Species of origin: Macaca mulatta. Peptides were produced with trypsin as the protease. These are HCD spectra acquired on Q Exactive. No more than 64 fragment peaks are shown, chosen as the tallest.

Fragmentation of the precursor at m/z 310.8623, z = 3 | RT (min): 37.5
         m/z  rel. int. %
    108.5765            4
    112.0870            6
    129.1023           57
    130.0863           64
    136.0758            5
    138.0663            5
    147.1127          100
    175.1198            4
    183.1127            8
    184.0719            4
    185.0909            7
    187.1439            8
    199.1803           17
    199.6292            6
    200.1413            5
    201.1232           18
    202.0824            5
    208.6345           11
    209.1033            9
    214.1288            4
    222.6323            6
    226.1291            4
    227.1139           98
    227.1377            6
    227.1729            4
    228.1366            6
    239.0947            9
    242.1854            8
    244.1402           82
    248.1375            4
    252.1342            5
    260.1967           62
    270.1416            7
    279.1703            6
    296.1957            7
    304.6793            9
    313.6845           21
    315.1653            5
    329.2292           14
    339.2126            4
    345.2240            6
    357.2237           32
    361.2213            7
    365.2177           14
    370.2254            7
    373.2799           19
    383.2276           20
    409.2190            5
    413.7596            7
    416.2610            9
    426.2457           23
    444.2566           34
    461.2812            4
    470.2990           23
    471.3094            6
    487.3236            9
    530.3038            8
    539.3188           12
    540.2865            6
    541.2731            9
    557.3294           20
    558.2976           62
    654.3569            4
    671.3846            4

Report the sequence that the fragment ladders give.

The precursor, m/z 310.8623 with charge state 3+, has neutral mass 929.565 Da.

Stepping through the y ions from the C-terminus, beginning from water plus a proton (19.018):
y1 147.1127: +128.0949 = K
y2 260.1967: +113.0840 = L/I
y3 373.2799: +113.0832 = L/I
y4 487.3236: +114.0437 = N
MH+ - last y ion: 443.25 = an unassigned stretch

The b series is read from the N-terminus and starts from a proton (1.007):
b2 244.1402: +243.1329 = possibly D + K, or R + S
b3 357.2237: +113.0835 = L/I
b4 444.2566: +87.0329 = S
b5 558.2976: +114.0410 = N
b6 671.3846: +113.0870 = L/I
Delta mass, final b ion to full peptide (MH+ minus water): 241.18 = possibly K + L/I

Combined: <gap 243.1329>LSNLLK. These steps give only the mass of each gap. L stands for leucine or isoleucine, which have the same mass.

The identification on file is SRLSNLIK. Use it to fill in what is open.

Gap 243.1329 -> SR (243.133)
Calculated mass 929.566 Da; observed 929.565 Da.

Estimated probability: 0.99
What each peak is:
* 112.0870 = imm(R-NH3)
* 129.1023 = y(1)-H2O
* 130.0863 = y(1)-NH3
* 147.1127 = y(1)
* 183.1127 = LS-H2O internal
* 184.0719 = SN-H2O internal
* 187.1439 = y(3)^2
* 199.1803 = LI-CO internal
* 201.1232 = LS internal
* 202.0824 = SN internal
* 222.6323 = b(4)^2
* 226.1291 = b(2)-H2O
* 227.1139 = b(2)-NH3
* 227.1729 = LI internal
* 242.1854 = y(2)-H2O
* 244.1402 = b(2)
* 260.1967 = y(2)
* 279.1703 = y(5)-NH3^2
* 315.1653 = LSN internal
* 329.2292 = a(3)
* 339.2126 = b(3)-H2O
* 357.2237 = b(3)
* 373.2799 = y(3)
* 413.7596 = y(7)-NH3^2
* 416.2610 = a(4)
* 426.2457 = b(4)-H2O
* 444.2566 = b(4)
* 470.2990 = y(4)-NH3
* 487.3236 = y(4)
* 530.3038 = a(5)
* 540.2865 = b(5)-H2O
* 541.2731 = b(5)-NH3
* 557.3294 = y(5)-NH3
* 558.2976 = b(5)
* 654.3569 = b(6)-NH3
* 671.3846 = b(6)